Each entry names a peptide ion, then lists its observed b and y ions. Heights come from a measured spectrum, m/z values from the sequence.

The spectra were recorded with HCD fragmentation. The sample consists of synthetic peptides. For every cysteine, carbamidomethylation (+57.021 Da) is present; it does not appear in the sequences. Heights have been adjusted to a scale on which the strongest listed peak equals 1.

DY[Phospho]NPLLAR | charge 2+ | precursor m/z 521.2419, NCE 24
175.119	0.060 (y1)
246.156	0.320 (y2)
285.192	0.030 (y5^2)
342.214	0.050 (y6^2)
359.064	0.390 (b2)
359.240	0.300 (y3)
472.324	0.070 (y4)
473.107	0.480 (b3)
569.377	1.000 (y5)
570.160	0.070 (b4)
683.244	0.100 (b5)
683.420	0.420 (y6)
796.328	0.060 (b6)
867.365	0.020 (b7)

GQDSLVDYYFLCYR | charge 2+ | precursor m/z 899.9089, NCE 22
175.119	0.060 (y1)
186.087	0.090 (b2)
301.114	0.110 (b3)
338.182	0.160 (y2)
388.146	0.100 (b4)
498.213	0.350 (y3)
501.230	0.230 (b5)
600.299	0.230 (b6)
611.297	0.220 (y4)
715.326	0.090 (b7)
758.365	0.350 (y5)
878.389	0.150 (b8)
921.429	0.430 (y6)
1041.452	0.120 (b9)
1084.492	0.290 (y7)
1188.521	0.090 (b10)
1199.519	1.000 (y8)
1298.587	0.760 (y9)
1301.605	0.090 (b11)
1411.672	0.140 (y10)
1461.635	0.020 (b12)
1498.703	0.090 (y11)
1613.730	0.130 (y12)

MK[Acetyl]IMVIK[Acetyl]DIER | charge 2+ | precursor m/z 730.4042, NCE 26
175.119	0.040 (y1)
302.153	0.980 (b2)
304.162	0.050 (y2)
415.237	0.540 (b3)
417.246	0.040 (y3)
532.273	0.140 (y4)
546.278	0.150 (b4)
579.831	0.020 (y9^2)
645.346	0.150 (b5)
664.884	0.090 (y10^2)
702.378	0.260 (y5)
758.430	0.050 (b6)
815.462	0.520 (y6)
914.531	0.390 (y7)
928.536	0.030 (b7)
1043.563	0.010 (b8)
1045.571	0.950 (y8)
1158.655	1.000 (y9)
1328.761	0.020 (y10)